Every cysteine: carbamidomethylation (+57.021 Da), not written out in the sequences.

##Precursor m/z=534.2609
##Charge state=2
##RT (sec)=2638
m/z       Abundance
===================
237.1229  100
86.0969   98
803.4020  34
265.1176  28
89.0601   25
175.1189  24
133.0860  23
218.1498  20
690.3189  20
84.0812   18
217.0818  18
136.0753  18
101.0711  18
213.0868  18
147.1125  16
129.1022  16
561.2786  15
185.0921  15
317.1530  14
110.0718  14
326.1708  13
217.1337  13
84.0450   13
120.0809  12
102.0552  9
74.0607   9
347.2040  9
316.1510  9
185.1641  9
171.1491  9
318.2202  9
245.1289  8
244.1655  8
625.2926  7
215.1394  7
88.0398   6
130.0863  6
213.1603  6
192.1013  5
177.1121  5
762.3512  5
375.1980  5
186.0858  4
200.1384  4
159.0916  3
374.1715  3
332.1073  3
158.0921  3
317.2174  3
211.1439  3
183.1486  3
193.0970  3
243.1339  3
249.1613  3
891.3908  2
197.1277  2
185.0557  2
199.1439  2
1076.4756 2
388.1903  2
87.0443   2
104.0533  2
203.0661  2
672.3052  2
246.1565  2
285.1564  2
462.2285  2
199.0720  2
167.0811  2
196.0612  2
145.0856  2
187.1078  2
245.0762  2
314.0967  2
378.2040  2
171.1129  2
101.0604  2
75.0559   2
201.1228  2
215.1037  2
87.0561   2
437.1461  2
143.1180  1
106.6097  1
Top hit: TYLEWAER, 99%
Mods: none
Theoretical neutral mass: 1066.5084 Da
Matched intensity: 48%
Bond coverage: 5 of 7
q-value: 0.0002
Source protein: Ribosomal RNA large subunit methyltransferase K/L (rlmL, Q8XDB2)
Protein's organism: Escherichia coli
Identified fragments:
y1: 175.1189
y3: 375.1980
y4: 561.2786
y5: 690.3189
y6: 803.4020
b2: 265.1176
b3: 378.2040
y1-NH3: 158.0921
y5-H2O: 672.3052
a1: 74.0607
a2: 237.1229
internal LE-CO: 215.1394
internal LE: 243.1339
imm E-H2O: 84.0450
imm L/I: 86.0969
imm E: 102.0552
imm Y: 136.0753
imm W: 159.0916

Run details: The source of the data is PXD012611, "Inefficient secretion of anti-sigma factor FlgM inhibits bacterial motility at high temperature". The biological source of the sample is Escherichia coli. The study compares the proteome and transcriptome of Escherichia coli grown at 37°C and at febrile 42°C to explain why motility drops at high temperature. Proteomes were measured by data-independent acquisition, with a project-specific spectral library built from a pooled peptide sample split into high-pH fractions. SLS lysis with heat and sonication, reduction, alkylation, trypsin digestion, C18 cleanup; pooled peptides split into 6 high-pH fractions for library; nanoLC C18 on Q Exactive Plus, DDA top10 for library, DIA 19 windows for samples. The sample: run type: fraction series; material: cells; pool: peptides of all growth temperatures (37°C and 42°C); extract: high pH reversed-phase peptide fraction. Enzyme used for proteolysis: trypsin.